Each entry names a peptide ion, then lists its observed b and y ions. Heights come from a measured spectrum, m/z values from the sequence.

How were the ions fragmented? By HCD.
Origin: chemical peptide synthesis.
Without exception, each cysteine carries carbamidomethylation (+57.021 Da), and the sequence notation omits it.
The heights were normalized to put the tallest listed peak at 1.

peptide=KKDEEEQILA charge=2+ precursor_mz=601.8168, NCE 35
> 203.139 <1.00> y(2)+
> 257.197 <0.10> b(2)+
> 315.658 <0.02> b(5)++
> 316.223 <0.03> y(3)+
> 372.224 <0.07> b(3)+
> 444.209 <0.57> b(7)++
> 500.751 <0.28> b(8)++
> 501.267 <0.21> b(4)+
> 557.293 <0.06> b(9)++
> 630.309 <0.15> b(5)+
> 759.352 <0.18> b(6)+
> 887.411 <0.73> b(7)+
> 1000.495 <0.57> b(8)+
> 1074.531 <0.03> y(9)+

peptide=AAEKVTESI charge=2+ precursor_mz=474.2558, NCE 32
> 132.102 <1.00> y(1)+
> 143.081 <0.47> b(2)+
> 219.134 <0.96> y(2)+
> 272.124 <0.13> b(3)+
> 348.177 <0.02> y(3)+
> 365.193 <0.03> b(7)++
> 400.219 <0.15> b(4)+
> 449.224 <0.05> y(4)+
> 499.287 <0.39> b(5)+
> 548.293 <0.03> y(5)+
> 600.335 <0.21> b(6)+
> 676.388 <0.17> y(6)+
> 729.378 <0.35> b(7)+
> 805.430 <0.35> y(7)+
> 816.410 <0.29> b(8)+
> 876.467 <0.09> y(8)+

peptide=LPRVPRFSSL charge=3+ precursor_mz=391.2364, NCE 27
> 132.102 <0.24> y(1)+
> 211.144 <0.01> b(2)+
> 219.134 <0.04> y(2)+
> 353.698 <0.01> y(6)++
> 360.237 <0.07> b(6)++
> 367.245 <0.02> b(3)+
> 433.772 <0.03> b(7)++
> 466.314 <0.01> b(4)+
> 477.288 <0.23> b(8)++
> 481.283 <0.03> y(8)++
> 520.804 <0.85> b(9)++
> 529.809 <1.00> y(9)++
> 609.336 <0.01> y(5)+
> 706.388 <0.02> y(6)+
> 805.457 <0.02> y(7)+

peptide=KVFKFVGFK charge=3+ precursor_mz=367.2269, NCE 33
> 147.113 <0.70> y(1)+
> 225.639 <0.01> y(4)++
> 228.171 <0.04> b(2)+
> 294.181 <0.36> y(2)+
> 325.705 <0.01> b(5)++
> 351.203 <1.00> y(3)+
> 363.221 <0.06> y(6)++
> 375.239 <0.17> b(3)+
> 403.750 <0.01> b(7)++
> 436.755 <0.09> y(7)++
> 450.271 <0.58> y(4)+
> 477.284 <0.04> b(8)++
> 486.289 <0.07> y(8)++
> 503.334 <0.06> b(4)+
> 597.340 <0.45> y(5)+
> 650.402 <0.02> b(5)+
> 725.434 <0.25> y(6)+
> 872.503 <0.08> y(7)+

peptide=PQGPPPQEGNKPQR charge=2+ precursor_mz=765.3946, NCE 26
> 226.119 <0.16> b(2)+
> 283.140 <0.15> b(3)+
> 400.230 <0.14> y(3)+
> 575.802 <0.12> y(10)++
> 624.328 <0.70> y(11)++
> 652.839 <1.00> y(12)++
> 699.390 <0.14> y(6)+
> 716.868 <0.22> y(13)++
> 1053.544 <0.10> y(9)+
> 1130.559 <0.11> b(11)+
> 1150.596 <0.27> y(10)+
> 1247.649 <0.12> y(11)+
> 1304.671 <0.33> y(12)+

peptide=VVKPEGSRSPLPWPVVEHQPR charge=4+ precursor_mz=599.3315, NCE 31
> 175.119 <0.05> y(1)+
> 199.144 <0.15> b(2)+
> 269.148 <0.13> y(4)++
> 272.172 <0.15> y(2)+
> 333.670 <0.04> y(5)++
> 383.204 <0.17> y(6)++
> 383.205 <0.17> y(9)+++
> 384.224 <0.02> b(11)+++
> 400.230 <0.15> y(3)+
> 416.575 <0.03> b(12)+++
> 432.738 <0.05> y(7)++
> 470.764 <0.03> b(9)++
> 478.602 <0.02> b(13)+++
> 481.264 <0.86> y(8)++
> 510.952 <0.03> b(14)+++
> 519.291 <0.03> b(10)++
> 537.289 <0.42> y(4)+
> 574.304 <0.03> y(9)++
> 575.833 <0.59> b(11)++
> 614.664 <0.02> y(16)+++
> 622.830 <0.13> y(10)++
> 624.359 <0.19> b(12)++
> 666.332 <0.44> y(5)+
> 690.029 <0.65> y(18)+++
> 708.385 <0.04> b(19)+++
> 717.399 <0.56> b(13)++
> 732.727 <0.36> y(19)+++
> 765.400 <0.83> y(6)+
> 765.925 <0.07> b(14)++
> 815.459 <0.09> b(15)++
> 853.489 <0.02> b(8)+
> 864.469 <0.33> y(7)+
> 864.993 <0.02> b(16)++
> 921.492 <0.12> y(16)++
> 929.515 <0.02> b(17)++
> 961.521 <1.00> y(8)+
> 986.013 <0.06> y(17)++
> 1034.540 <0.17> y(18)++
> 1147.601 <0.07> y(9)+
> 1150.658 <0.05> b(11)+
> 1244.653 <0.03> y(10)+

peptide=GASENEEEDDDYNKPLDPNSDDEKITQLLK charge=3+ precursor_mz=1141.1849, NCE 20
> 147.113 <0.05> y(1)+
> 216.098 <0.02> b(3)+
> 260.197 <0.05> y(2)+
> 345.140 <0.01> b(4)+
> 373.281 <0.02> y(3)+
> 459.183 <0.02> b(5)+
> 486.808 <0.02> y(8)++
> 588.226 <0.04> b(6)+
> 602.387 <0.05> y(5)+
> 645.351 <0.02> y(11)++
> 715.471 <0.03> y(6)+
> 717.269 <0.03> b(7)+
> 750.899 <1.00> y(13)++
> 808.412 <0.08> y(14)++
> 846.311 <0.03> b(8)+
> 913.481 <0.30> y(16)++
> 961.382 <0.09> b(17)++
> 972.609 <0.08> y(8)+
> 977.528 <0.05> y(17)++
> 1034.550 <0.03> y(18)++
> 1076.365 <0.04> b(10)+
> 1087.636 <0.03> y(9)+
> 1116.081 <0.13> y(19)++
> 1173.595 <0.10> y(20)++
> 1191.392 <0.06> b(11)+
> 1202.663 <0.02> y(10)+
> 1225.473 <0.06> b(22)++
> 1231.108 <0.06> y(21)++
> 1288.622 <0.07> y(22)++
> 1353.143 <0.07> y(23)++
> 1417.664 <0.05> y(24)++
> 1468.498 <0.01> b(13)+
> 1482.186 <0.04> y(25)++
> 1500.790 <0.09> y(13)+
> 1539.207 <0.03> y(26)++
> 1596.593 <0.07> b(14)+
> 1638.221 <0.04> b(29)++
> 1825.954 <0.02> y(16)+
> 1921.757 <0.14> b(17)+